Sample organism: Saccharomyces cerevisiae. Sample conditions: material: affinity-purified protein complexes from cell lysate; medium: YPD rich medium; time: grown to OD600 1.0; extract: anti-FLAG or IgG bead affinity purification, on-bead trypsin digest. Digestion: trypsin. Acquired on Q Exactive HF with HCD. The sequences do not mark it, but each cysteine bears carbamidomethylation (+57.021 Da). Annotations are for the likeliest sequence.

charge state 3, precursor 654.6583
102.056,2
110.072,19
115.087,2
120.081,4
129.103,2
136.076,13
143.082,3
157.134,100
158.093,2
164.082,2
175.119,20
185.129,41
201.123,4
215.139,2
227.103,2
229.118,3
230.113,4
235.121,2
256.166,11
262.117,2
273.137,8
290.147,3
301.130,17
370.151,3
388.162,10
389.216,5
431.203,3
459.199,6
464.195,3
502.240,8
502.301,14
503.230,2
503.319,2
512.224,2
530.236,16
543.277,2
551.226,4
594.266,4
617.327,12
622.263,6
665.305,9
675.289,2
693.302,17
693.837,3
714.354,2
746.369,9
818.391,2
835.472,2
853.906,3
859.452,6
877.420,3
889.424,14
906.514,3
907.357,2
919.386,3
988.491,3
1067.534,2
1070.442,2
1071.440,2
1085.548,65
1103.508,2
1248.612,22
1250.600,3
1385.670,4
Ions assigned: 175.119 y(1) +R; 290.147 y(2) +D; 389.216 y(3) +V; 502.301 y(4) +L; 617.327 y(5) +D; 746.369 y(6) +E; 859.452 y(7) +I; 988.491 y(8) +E; 1085.548 y(9) +P; 543.277 y(9)^2; 1248.612 y(10) +Y; 1385.670 y(11) +H; 818.391 y(13)^2 +SY; 853.906 y(14)^2 +A; 889.424 y(15)^2 +A; 185.129 b(2) +AI; 256.166 b(3) +A; 714.354 b(7); 877.420 b(8) +Y; 1103.508 b(10) +PE; 158.093 y(1)-NH3; 1067.534 y(9)-H2O; 157.134 a(2); 115.087 internal AA-CO; 143.082 internal AA; 201.123 internal DL-CO; 227.103 internal PE; 229.118 internal DL; 230.113 internal AAS; 273.137 internal YH-CO; 301.130 internal YH; 370.151 internal SYH-H2O; 388.162 internal SYH; 459.199 internal ASYH; 464.195 internal YHY; 551.226 internal SYHY; 102.056 imm E; 110.072 imm H; 136.076 imm Y
Peptide call: AIAASYHYPEIEDLVDR
Match probability: 99%
Monoisotopic mass: 1960.9531 Da; Error: +0.0 ppm; From protein: Large ribosomal subunit protein uL10 (RPP0, P05317); Location: 250-266; Neutral mass: 1960.953 Da; Specificity: one end was not made by the enzyme